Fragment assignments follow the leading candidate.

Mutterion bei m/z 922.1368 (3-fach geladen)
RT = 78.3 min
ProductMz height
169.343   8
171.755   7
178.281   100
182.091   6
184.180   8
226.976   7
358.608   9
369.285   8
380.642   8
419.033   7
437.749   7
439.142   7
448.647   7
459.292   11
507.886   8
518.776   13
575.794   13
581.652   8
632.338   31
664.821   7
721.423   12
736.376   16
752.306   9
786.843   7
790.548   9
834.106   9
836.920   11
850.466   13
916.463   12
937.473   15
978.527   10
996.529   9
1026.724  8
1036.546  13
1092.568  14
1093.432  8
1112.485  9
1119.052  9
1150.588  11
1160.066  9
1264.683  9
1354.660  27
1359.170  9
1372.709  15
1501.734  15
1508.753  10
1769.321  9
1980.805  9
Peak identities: b11^2+ at 632.34, y12 at 1354.66, y13 at 1501.73, b8 at 937.47, y10 at 1092.57, b10^2+ at 575.79, y8 at 850.47, b9^2+ at 518.78, b9 at 1036.55, y7 at 721.42, precursor-17^3+ at 916.46, b10 at 1150.59, b14^2+ at 836.92, y5 at 459.29, y9 at 978.53, y20-17^2+ at 1119.05
Suggested sequence: RPEQPSIEVNLFDFNQEVYGAAIK 90%
PTMs: none; Formula: C125H190N32O39; Theoretical neutral mass: 2763.3868 Da; Mass error: +0.6 ppm; Bonds covered: 10 of 23; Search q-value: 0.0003; Protein: Bifunctional riboflavin kinase/FMN adenylyltransferase (ribC, P54575); Species: Bacillus subtilis; Order not fixed by the main ion series: R1-E8, D13-F14, V18-Y19, G20-K24

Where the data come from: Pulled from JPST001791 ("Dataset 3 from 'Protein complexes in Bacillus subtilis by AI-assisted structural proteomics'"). Species sampled: Bacillus subtilis subsp. subtilis str. 168. In-cell crosslinking mass spectrometry with the cleavable crosslinker DSSO was used to map protein-protein interactions in Bacillus subtilis. For this dataset the soluble proteome of crosslinked cells was separated by protein size exclusion chromatography into pools, each digested, with crosslinked peptides enriched and fractionated by cation exchange and peptide size exclusion chromatography before LC-MS; results were used to validate AlphaFold-Multimer models. Sample conditions: strain: 168; material: cells, soluble proteome; treatment: in-cell crosslinking with DSSO; extract: crosslinked peptides enriched by cation exchange and size exclusion chromatography. Proteolysis: trypsin. Instrument: Orbitrap Fusion Lumos.